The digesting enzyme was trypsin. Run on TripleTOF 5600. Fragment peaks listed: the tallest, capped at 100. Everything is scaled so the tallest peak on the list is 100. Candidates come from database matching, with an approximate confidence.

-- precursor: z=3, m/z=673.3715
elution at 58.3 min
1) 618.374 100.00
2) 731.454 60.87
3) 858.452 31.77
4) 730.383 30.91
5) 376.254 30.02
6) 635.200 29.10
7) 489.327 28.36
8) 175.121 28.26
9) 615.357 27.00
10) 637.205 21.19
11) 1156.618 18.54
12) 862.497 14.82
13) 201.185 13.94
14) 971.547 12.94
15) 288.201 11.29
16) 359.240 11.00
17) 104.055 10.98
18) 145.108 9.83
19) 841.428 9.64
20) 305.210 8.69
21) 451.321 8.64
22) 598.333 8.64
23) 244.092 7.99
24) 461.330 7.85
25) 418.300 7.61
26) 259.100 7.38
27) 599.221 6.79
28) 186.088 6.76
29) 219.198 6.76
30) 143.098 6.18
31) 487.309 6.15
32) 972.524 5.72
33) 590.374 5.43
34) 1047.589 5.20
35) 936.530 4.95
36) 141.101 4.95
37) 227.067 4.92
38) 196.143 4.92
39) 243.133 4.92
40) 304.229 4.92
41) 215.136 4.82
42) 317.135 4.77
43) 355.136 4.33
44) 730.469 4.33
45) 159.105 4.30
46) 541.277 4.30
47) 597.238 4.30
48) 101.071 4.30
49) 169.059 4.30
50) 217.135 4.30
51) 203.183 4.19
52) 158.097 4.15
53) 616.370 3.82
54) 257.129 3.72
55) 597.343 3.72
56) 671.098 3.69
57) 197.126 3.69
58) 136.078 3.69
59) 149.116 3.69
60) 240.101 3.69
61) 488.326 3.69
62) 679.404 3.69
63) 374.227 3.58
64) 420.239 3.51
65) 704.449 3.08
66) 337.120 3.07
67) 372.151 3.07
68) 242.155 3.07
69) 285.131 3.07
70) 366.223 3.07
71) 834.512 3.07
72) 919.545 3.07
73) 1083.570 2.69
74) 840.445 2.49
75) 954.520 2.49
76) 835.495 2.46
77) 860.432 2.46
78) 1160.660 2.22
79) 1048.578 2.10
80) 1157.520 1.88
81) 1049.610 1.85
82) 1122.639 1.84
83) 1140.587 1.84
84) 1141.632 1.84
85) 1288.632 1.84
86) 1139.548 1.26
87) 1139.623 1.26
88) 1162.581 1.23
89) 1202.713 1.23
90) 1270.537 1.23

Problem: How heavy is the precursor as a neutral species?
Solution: 2017.093 Da = 3 × (m/z − 1.00728).

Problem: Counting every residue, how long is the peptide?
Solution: Residues: 15.

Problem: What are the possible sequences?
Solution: [iTRAQ8plex]-ALELMGQLQDQQALR
Estimated confidence: 99%
Close rivals: none in contention

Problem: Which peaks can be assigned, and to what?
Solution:
Q immonium 101.071
M immonium 104.055
y1 175.121
GQ internal 186.088
LE internal 243.133
QD internal 244.092
y2 288.201
whole tag 305.210
y3 359.240
QDQ internal 372.151
b1 376.254
a2 461.330
b2 489.327
a3 590.374
y5-NH3 598.333
y5 615.357
b3 618.374
y6 730.383
b4 731.454
y7-H2O 840.445
y7-NH3 841.428
y7 858.452
b5 862.497
b7 1047.589
y10 1156.618
b8 1160.660

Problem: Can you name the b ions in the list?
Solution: b1, b2, b3, b4, b5, b7 and b8.

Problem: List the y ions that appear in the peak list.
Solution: y1, y2, y3, y5, y6, y7 and y10.